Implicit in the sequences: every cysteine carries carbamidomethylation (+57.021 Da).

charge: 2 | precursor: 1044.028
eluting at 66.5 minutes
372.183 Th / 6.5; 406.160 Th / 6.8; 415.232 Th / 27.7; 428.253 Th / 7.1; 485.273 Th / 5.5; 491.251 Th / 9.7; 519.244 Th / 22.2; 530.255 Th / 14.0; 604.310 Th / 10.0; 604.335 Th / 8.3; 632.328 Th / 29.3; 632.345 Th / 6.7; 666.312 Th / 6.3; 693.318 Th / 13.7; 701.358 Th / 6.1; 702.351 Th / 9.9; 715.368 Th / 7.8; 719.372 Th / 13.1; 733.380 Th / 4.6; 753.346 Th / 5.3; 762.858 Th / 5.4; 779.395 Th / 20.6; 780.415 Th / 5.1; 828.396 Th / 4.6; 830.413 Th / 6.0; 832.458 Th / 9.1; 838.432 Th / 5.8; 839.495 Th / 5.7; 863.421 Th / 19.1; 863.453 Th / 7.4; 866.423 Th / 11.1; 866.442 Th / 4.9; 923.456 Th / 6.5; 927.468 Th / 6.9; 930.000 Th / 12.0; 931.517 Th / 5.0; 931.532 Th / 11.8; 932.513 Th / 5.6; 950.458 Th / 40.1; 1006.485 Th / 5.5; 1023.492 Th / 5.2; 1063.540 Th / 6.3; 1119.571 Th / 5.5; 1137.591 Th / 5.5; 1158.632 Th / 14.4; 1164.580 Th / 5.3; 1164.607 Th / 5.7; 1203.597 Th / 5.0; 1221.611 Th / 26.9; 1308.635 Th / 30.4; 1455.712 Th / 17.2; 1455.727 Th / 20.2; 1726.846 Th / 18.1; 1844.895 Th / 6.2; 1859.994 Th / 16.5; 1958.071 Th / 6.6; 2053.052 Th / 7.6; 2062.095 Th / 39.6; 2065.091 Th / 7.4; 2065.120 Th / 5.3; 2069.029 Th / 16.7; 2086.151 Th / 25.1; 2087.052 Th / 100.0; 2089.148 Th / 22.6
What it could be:
* LEEFIFSGTISGIYDPNGK: 99%
Modified residues: none | Molecular formula: C96H143N21O31 | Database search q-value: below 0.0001 | Precursor neutral mass: 2086.041 Da | Order not fixed by the main ion series: L1-E2, G12-I13, P16-K19
Fragment assignments:
- 372.18: b3
- 406.16: int. EEF
- 415.23: y4
- 491.25: a4
- 519.24: b4
- 530.26: y5
- 604.34: a5
- 632.33: b5
- 693.32: y6
- 779.40: b6
- 838.43: a7
- 863.42: y8
- 866.42: b7
- 923.46: b8
- 950.46: y9
- 1006.49: b9-18
- 1063.54: y10
- 1119.57: b10-18
- 1137.59: b10
- 1164.58: y11
- 1203.60: y12-18
- 1221.61: y12
- 1308.64: y13
- 1455.71: y14
- 1844.90: y17

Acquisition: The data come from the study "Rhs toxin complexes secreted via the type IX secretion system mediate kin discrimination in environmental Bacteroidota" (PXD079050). The sample originates from Chryseobacterium nematophagum. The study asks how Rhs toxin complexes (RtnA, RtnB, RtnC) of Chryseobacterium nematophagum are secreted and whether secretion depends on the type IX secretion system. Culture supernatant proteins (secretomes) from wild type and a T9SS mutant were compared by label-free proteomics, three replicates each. Proteins were proteolysed with trypsin. Spectra from timsTOF HT.